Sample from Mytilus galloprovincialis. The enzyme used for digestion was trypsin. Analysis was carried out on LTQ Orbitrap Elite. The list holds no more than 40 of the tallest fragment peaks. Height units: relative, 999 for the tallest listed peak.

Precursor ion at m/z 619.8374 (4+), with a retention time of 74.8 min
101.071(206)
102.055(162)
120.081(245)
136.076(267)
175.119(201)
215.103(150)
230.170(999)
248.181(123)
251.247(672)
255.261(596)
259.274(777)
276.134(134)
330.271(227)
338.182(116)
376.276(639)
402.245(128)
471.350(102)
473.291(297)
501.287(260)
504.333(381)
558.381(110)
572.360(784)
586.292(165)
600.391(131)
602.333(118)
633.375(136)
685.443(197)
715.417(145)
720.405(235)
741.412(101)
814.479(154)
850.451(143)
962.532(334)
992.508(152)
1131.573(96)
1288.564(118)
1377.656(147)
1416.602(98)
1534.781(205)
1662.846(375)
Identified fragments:
376.276  y1
504.333  y2
633.375  y3
992.508  y6
1534.781  y11
1662.846  y12
215.103  b2
572.360  b3
685.443  b4
814.479  b5
1131.573  y7-17
600.391  int(K[TMT6plex]LE)
715.417  int(DK[TMT6plex]LE)
101.071  imm. Q
102.055  imm. E
230.170  whole tag
Candidate peptides: {"VDK[TMT6plex]LEQSEAVRTEEEQK[TMT6plex]": 0.99}
Modifications: a TMT 6/10/11-plex tag on K3 and a TMT 6/10/11-plex tag on K17
Elemental formula: C99[13C]8H180N26[15N]2O38
Monoisotopic mass: 2475.3222 Da
Precursor mass error: -0.7 ppm
Intensity explained: 46%
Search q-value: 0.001
Measured neutral mass: 2475.320 Da
Order taken from the database: V1-D2, S7-R11, T12-E14